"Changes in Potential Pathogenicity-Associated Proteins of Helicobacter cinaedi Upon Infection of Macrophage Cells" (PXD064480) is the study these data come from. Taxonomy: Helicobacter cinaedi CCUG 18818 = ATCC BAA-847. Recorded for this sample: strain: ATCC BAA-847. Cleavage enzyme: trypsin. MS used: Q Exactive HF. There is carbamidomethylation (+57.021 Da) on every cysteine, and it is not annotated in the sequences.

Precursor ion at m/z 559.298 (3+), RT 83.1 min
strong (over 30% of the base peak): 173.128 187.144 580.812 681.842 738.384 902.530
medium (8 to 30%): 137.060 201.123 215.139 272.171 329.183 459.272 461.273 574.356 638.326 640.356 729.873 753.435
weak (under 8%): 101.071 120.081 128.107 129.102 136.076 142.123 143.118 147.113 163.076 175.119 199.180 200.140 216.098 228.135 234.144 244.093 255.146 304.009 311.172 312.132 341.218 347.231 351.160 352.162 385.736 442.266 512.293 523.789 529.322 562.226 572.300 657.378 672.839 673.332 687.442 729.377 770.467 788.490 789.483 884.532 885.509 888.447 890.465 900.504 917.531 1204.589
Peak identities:
m/z 175.12: y1
m/z 272.17: y2
m/z 529.32: y4
m/z 657.38: y5
m/z 770.47: y6
m/z 385.74: y6 2+
m/z 917.53: y7
m/z 459.27: y7 2+
m/z 523.79: y8 2+
m/z 580.81: y9 2+
m/z 638.33: y10 2+
m/z 681.84: y11 2+
m/z 738.38: y12 2+
m/z 201.12: b2
m/z 255.15: y2-NH3
m/z 512.29: y4-NH3
m/z 640.36: y5-NH3
m/z 753.44: y6-NH3
m/z 900.50: y7-NH3
m/z 572.30: y9-NH3 2+
m/z 672.84: y11-H2O 2+
m/z 673.33: y11-NH3 2+
m/z 729.38: y12-H2O 2+
m/z 729.87: y12-NH3 2+
m/z 173.13: a2
m/z 216.10: int(NE-CO)
m/z 244.09: int(NE)
m/z 101.07: immonium Q
m/z 120.08: immonium F
First choice: SILSDNEFLQTRPR
Confidence: 99%
Calculated mass: 1674.8689 Da; Intensity explained: 60%; Cleavages seen: 11 of 13